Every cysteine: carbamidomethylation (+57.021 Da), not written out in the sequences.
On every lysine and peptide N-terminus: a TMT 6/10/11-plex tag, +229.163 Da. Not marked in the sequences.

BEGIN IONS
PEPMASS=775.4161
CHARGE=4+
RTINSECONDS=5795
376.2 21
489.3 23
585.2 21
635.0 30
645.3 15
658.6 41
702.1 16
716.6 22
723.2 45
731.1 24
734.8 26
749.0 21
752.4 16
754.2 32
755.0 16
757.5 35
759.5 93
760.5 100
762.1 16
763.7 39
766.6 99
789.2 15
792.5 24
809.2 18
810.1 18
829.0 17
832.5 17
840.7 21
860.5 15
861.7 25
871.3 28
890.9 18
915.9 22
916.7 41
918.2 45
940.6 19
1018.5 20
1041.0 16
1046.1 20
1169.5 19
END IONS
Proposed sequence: VALFPYLSVHM[+15.9949]DPDIHPEPTAFK (90%)
Mods: oxidation on M11 | Formula: C140[13C]8H222N30[15N]2O38S | Explained intensity: 19% | Cleavages seen: 8 of 22 | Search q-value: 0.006 | Organism: Mus musculus
Assigned peaks:
y1	376.2
y9++	635.0
b11++	752.4
b5	757.5
y5	792.5
b12++	810.1
b14++	915.9
y14++	940.6
y7	1018.5
b16++	1041.0

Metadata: The sample was taken from Mus musculus. The sample: material: liver; strain: Collaborative Cross inbred strains (mixed); mixed: 10 Collaborative Cross mice of both sexes plus pooled reference channel. The protein sample was treated with trypsin for digestion. The mass spectrometer used was Orbitrap Fusion Lumos, with CID as the fragmentation method. Fragment m/z values are accurate only to about 0.5.